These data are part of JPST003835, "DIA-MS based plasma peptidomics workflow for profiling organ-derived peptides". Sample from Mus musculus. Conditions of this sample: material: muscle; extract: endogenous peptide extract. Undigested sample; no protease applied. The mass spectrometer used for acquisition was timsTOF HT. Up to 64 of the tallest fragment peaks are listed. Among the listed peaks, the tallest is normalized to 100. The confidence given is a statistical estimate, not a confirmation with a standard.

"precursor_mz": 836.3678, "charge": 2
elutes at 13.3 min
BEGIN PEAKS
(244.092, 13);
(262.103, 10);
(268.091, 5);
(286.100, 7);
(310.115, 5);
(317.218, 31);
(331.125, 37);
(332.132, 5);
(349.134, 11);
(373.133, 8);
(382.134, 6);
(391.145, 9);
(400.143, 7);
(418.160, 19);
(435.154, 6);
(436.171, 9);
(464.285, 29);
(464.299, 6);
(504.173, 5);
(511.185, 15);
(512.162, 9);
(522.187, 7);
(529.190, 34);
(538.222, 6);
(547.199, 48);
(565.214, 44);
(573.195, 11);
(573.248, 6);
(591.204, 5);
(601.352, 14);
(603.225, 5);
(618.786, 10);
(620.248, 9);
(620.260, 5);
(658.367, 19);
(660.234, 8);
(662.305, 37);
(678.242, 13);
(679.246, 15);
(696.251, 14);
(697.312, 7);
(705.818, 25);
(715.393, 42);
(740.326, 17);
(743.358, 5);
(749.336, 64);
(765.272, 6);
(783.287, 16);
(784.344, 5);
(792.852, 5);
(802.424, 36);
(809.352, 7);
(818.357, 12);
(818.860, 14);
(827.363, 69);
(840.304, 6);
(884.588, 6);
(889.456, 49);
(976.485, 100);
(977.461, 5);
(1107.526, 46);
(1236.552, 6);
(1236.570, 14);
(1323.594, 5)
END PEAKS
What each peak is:
317.22 y3
464.29 y4
601.35 y5
658.37 y6
715.39 y7
802.42 y8
889.46 y9
976.49 y10
1107.53 y11
1236.57 y12
618.79 y12++
1323.59 y13
662.31 y13++
705.82 y14++
749.34 y15++
792.85 y16++
262.10 b3
349.13 b4
436.17 b5
565.21 b6
696.25 b7
783.29 b8
697.31 y14-NH3++
740.33 y15-H2O++
784.34 y16-NH3++
244.09 b3-H2O
331.13 b4-H2O
418.16 b5-H2O
547.20 b6-H2O
678.24 b7-H2O
765.27 b8-H2O
827.36 precursor-H2O++
391.15 int. SSSE
435.15 int. SSEM
Rank 1: SSSSSEMSSSGGHFGLK [very high]
Precursor mass error: +0.3 ppm; Share of listed intensity explained: 78%; Backbone bonds with an ion: 14 of 16; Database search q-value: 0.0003; Species: Mus musculus; Order taken from the database: G15-K17